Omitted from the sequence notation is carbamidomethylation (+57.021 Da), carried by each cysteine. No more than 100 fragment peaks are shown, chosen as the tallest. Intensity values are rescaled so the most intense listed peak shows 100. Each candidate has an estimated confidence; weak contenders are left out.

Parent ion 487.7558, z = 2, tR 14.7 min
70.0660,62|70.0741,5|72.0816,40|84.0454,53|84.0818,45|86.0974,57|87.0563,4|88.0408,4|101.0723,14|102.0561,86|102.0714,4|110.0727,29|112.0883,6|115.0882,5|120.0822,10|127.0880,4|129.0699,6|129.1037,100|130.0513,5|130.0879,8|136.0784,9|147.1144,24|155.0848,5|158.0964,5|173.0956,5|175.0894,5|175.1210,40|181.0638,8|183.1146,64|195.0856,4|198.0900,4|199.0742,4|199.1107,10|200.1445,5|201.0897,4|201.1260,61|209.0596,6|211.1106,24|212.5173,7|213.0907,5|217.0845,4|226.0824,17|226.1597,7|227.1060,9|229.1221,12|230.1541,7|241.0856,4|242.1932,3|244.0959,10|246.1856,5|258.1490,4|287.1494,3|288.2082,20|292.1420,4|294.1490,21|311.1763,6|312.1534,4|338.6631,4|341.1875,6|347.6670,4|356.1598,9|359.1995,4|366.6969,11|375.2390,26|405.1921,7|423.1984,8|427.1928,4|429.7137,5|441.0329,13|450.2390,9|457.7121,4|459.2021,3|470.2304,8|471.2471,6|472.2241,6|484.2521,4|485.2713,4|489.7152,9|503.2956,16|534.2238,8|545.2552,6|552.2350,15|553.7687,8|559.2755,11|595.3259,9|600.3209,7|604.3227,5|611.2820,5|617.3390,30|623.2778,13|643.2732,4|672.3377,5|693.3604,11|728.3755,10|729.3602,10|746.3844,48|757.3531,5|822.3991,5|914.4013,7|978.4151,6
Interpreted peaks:
m/z 175.12: y1 +R
m/z 288.21: y2 +L
m/z 375.24: y3 +S
m/z 503.30: y4 +Q
m/z 617.34: y5 +N
m/z 746.38: y6 +E
m/z 229.12: b2 +EV
m/z 158.10: y1-NH3
m/z 600.32: y5-NH3
m/z 728.38: y6-H2O
m/z 729.36: y6-NH3
m/z 211.11: b2-H2O
m/z 102.06: a1
m/z 201.13: a2
m/z 72.08: immonium V
m/z 84.05: immonium E-H2O
m/z 86.10: immonium L/I
m/z 87.06: immonium N
m/z 101.07: immonium Q
m/z 112.09: immonium R-NH3
Call: EVENQSLR 99%
PTMs: none
Molecular formula: C39H67N13O16
Bonds covered: 6 of 7
Observed mass: 973.497 Da
Cleavage: one end was not made by the enzyme
Order not shown by the fragments: E1-V2

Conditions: Species of origin: Homo sapiens. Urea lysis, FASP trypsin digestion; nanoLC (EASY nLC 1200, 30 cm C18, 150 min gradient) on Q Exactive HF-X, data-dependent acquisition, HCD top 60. Experimental condition: strain: HK-2; material: cells. Proteins were subjected to digestion with trypsin. The data were collected using HCD fragmentation.